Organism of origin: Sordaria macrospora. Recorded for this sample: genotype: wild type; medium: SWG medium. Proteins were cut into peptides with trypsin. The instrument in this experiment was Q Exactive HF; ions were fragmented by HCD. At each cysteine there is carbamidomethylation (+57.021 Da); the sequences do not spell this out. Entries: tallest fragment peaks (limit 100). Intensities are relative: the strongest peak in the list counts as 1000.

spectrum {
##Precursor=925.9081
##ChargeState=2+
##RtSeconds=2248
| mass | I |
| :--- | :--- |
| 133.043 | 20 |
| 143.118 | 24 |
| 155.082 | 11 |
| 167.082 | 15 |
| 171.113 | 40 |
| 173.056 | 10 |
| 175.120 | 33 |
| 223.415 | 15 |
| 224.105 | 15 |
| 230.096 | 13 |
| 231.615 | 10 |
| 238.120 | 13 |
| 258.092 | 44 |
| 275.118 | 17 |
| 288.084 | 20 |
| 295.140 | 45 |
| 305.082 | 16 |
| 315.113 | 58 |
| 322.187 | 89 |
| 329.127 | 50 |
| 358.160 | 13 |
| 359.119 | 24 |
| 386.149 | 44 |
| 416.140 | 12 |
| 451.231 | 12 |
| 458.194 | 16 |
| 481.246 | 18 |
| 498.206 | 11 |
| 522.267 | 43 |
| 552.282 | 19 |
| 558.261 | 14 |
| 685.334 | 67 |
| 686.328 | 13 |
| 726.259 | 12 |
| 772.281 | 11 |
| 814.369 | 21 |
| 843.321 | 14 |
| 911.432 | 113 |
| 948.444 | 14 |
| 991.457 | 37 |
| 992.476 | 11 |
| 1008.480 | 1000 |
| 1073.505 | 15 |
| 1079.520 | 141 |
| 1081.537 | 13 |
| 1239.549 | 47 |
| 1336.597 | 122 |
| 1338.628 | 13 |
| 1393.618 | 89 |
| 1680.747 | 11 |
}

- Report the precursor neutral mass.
  Take the m/z, subtract 1.00728, multiply what remains by 2, and you get 1849.802 Da.

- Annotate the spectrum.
  175.120: y1, 322.187: y2, 451.231: y3, 522.267: y4, 685.334: y5, 814.369: y6, 911.432: y7, 1008.480: y8, 1079.520: y9, 1239.549: y10, 1336.597: y11, 1393.618: y12, 171.113: b2, 458.194: b5, 772.281: b8, 843.321: b9, 991.457: y8-NH3, 143.118: a2, 155.082: GP internal, 173.056: N(deam)G internal, 230.096: PC-CO internal, 258.092: PC internal, 288.084: N(deam)GD internal, 315.113: GPC internal, 329.127: PCA internal, 359.119: AN(deam)GD internal, 386.149: GPCA internal, 558.261: PPEYA internal, 133.043: immonium C(cam)

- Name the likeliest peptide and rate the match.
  {"VAN(deam)GDGPCAPPEYAEFR": "fairly high"}